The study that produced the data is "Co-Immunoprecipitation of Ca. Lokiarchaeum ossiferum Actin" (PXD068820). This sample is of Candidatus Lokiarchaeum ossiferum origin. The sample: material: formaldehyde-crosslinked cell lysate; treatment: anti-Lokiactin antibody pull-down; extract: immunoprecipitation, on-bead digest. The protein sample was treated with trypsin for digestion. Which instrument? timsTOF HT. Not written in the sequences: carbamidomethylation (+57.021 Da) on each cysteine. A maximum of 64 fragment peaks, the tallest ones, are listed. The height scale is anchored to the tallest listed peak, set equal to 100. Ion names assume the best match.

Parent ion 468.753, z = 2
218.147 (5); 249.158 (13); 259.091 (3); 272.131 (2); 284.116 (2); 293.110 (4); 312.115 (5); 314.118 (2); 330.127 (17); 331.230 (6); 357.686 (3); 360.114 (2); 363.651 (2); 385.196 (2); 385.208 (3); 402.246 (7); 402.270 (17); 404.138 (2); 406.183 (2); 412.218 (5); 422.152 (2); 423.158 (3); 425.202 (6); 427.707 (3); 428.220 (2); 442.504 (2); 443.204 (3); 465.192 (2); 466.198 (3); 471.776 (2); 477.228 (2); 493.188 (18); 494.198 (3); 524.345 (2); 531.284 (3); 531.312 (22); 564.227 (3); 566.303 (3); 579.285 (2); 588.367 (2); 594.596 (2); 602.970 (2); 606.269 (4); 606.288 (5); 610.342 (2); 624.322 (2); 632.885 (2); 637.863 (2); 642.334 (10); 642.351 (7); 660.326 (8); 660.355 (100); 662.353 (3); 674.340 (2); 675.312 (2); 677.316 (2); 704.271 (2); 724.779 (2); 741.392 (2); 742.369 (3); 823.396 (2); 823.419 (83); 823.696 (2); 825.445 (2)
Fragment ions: 218.147: y2, 331.230: y3, 402.270: y4, 531.312: y5, 660.355: y6, 823.419: y7, 412.218: y7 2+, 606.269: b5, 642.351: y6-H2O, 249.158: a2, 259.091: int(EE), 293.110: int(YE), 330.127: int(EEA), 385.208: int(EAIA), 422.152: int(YEE), 493.188: int(YEEA)
Hits: {"LYEEAIAK": "99%"}
Modifications: none; Molecular formula: C43H69N9O14; Calculated mass: 935.4964 Da; Observed mass: 935.491 Da; Stretches of unproven order: A7-K8